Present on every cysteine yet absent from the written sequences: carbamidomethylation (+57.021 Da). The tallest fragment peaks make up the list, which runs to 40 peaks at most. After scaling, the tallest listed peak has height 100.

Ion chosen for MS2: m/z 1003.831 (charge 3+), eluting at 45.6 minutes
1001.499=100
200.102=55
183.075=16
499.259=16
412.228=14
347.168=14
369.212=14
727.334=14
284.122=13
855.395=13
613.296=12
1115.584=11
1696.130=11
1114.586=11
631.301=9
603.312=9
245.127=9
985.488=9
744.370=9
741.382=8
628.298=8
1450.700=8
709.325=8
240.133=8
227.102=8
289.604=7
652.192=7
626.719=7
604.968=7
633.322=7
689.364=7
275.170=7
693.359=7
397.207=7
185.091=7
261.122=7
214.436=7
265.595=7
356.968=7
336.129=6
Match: AQFPEGISFIDGGTGGFTLIPYIESHQK (prob. 90%)
Formula: C139H205N33O42 | Calculated mass: 3008.4920 Da | Matched intensity: 64% | Bonds covered: 9 of 27 | Protein's organism: Flavobacterium johnsoniae | Precursor neutral mass: 3008.471 Da
What each peak is:
275.170: y2
412.228: y3
499.259: y4
628.298: y5
741.382: y6
1001.499: y8
1114.586: y9
200.102: b2
347.168: b3
183.075: b2-NH3
227.102: PE internal
245.127: FP internal
261.122: PY internal
284.122: PEG internal
397.207: PEGI internal
631.301: PEGISF internal
727.334: PYIESH internal
1115.584: y9 13C

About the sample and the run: The sample under study is from Flavobacterium johnsoniae UW101. Digestion: trypsin. Acquisition was done on Orbitrap Fusion Lumos.